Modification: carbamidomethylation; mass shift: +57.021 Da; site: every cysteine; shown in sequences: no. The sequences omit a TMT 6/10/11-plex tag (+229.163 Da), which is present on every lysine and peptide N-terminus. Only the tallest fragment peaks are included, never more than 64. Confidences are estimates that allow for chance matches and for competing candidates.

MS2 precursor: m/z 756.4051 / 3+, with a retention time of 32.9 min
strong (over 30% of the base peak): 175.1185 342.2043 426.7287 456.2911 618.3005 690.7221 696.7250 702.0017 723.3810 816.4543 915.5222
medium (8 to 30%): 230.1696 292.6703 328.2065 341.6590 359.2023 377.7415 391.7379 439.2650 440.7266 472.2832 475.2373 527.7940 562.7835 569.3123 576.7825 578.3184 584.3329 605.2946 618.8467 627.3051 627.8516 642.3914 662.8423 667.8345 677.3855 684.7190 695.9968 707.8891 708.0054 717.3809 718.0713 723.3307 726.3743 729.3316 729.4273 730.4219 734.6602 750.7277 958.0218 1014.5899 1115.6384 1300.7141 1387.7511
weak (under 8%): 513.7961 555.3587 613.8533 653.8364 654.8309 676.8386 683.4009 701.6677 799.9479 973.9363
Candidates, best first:
  RES(ph)VVSGQTVVSSSVPIAR (99%)
Mods: phosphorylation on S3; Bonds covered: 12 of 18; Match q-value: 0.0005; Order not fixed by the main ion series: R1-S3, G7-Q8, P16-A18
Matched peaks:
175.1185: y1
230.1696: whole tag
292.6703: b3-H3PO4++
341.6590: b3++
342.2043: b4-H3PO4++
391.7379: b5-H3PO4++
439.2650: y4-NH3
440.7266: b5++
456.2911: y4
475.2373: b6-H2O++
527.7940: b8-H3PO4++
555.3587: y5
576.7825: b8++
578.3184: b9-H3PO4++
584.3329: b3-H3PO4
618.3005: b9-H2O++
627.3051: b9++
627.8516: b10-H3PO4++
642.3914: y6
667.8345: b10-H2O++
676.8386: b10++
677.3855: b11-H3PO4++
683.4009: b4-H3PO4
726.3743: b11++
729.4273: y7
750.7277: precursor-NH3+++
816.4543: y8
915.5222: y9
1014.5899: y10
1115.6384: y11
1300.7141: y13
1387.7511: y14

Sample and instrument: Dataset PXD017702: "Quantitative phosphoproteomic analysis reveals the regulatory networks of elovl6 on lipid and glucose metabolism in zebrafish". Organism of origin: Danio rerio. The sample: material: liver; extract: IMAC phosphopeptide enrichment; tmt mix: wild type and elovl6 knockout livers. The digest was prepared with trypsin. MS2 spectra: HCD, acquired on Q Exactive Plus.